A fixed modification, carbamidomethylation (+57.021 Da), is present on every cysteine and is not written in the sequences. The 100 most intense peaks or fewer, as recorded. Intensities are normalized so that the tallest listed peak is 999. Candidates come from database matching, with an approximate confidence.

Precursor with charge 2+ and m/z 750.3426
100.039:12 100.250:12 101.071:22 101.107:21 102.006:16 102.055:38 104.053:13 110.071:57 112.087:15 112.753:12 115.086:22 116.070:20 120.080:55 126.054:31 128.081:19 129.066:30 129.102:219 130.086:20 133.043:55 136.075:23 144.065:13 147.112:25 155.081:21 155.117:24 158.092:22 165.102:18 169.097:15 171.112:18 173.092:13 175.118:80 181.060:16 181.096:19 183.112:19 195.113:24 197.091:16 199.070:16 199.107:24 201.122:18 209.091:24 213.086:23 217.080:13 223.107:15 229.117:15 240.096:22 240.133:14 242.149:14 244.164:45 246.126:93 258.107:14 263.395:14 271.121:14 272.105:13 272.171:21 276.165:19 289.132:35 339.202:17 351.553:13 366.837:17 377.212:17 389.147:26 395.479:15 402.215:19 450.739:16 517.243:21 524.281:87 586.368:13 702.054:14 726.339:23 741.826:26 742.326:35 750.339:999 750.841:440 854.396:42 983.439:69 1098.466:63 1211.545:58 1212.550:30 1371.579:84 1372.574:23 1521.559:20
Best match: KCLDEQSDFTTR, secure
Mods: only the fixed ones; Error: -1.0 ppm; Bonds covered: 10 of 11; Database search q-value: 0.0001; Precursor neutral mass: 1498.671 Da; Residues the ladder does not order: S7-D8
Peak identities: [(101.071, "imm Q"), (101.107, "a1"), (102.055, "imm E"), (112.087, "imm R-17"), (120.080, "imm F"), (133.043, "imm C(cam)"), (158.092, "y1-17"), (175.118, "y1"), (271.121, "b2-18"), (272.105, "b2-17"), (276.165, "y2"), (289.132, "b2"), (377.212, "y3"), (389.147, "int(CLD)"), (402.215, "b3"), (517.243, "b4"), (524.281, "y4"), (726.339, "y6"), (741.826, "p-17(2+)"), (742.326, "p-17(2+) M+1"), (750.339, "p(2+)"), (750.841, "p(2+) M+1"), (854.396, "y7"), (983.439, "y8"), (1098.466, "y9"), (1211.545, "y10"), (1212.550, "y10 M+1"), (1371.579, "y11"), (1372.574, "y11 M+1")]

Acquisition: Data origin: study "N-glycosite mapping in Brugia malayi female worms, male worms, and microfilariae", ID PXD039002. Species sampled: Brugia malayi. Proteolytic enzyme: trypsin. MS instrument: Q Exactive.